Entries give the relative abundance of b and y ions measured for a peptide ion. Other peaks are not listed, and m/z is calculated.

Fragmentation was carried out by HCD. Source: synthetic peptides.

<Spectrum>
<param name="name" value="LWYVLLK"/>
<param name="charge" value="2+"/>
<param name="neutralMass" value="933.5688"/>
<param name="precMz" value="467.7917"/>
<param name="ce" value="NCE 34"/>
<mz_values>147.113 260.197 300.171 373.281 463.234 472.349 562.302 635.413 675.386 821.492</mz_values>
<intensity_values>29 47 34 52 7 25 11 100 4 40</intensity_values>
<ann>"y1" "y2" "b2" "y3" "b3" "y4" "b4" "y5" "b5" "y6"</ann>
</Spectrum>

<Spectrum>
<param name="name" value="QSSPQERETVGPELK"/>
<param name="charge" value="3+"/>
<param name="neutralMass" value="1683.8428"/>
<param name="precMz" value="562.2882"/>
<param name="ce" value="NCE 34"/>
<mz_values>147.113 216.098 260.197 303.130 486.292 514.790 543.314 579.312 642.382 643.341 691.867 735.383 743.430 769.876 778.899 1157.616</mz_values>
<intensity_values>65 12 68 6 19 10 48 23 17 36 100 59 9 8 28 3</intensity_values>
<ann>"y1" "b2" "y2" "b3" "y4" "y9++" "y5" "y10++" "y6" "y11++" "y12++" "y13++" "y7" "b14++" "y14++" "y10"</ann>
</Spectrum>

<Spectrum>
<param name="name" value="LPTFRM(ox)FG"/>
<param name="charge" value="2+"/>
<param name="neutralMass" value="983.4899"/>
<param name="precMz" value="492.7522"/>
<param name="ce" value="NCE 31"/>
<mz_values>211.144 223.108 312.192 387.684 436.210 459.260 526.244 673.313 774.360 871.413</mz_values>
<intensity_values>7 3 2 2 100 1 4 16 37 23</intensity_values>
<ann>"b2" "y2" "b3" "y6++" "y7++" "b4" "y4" "y5" "y6" "y7"</ann>
</Spectrum>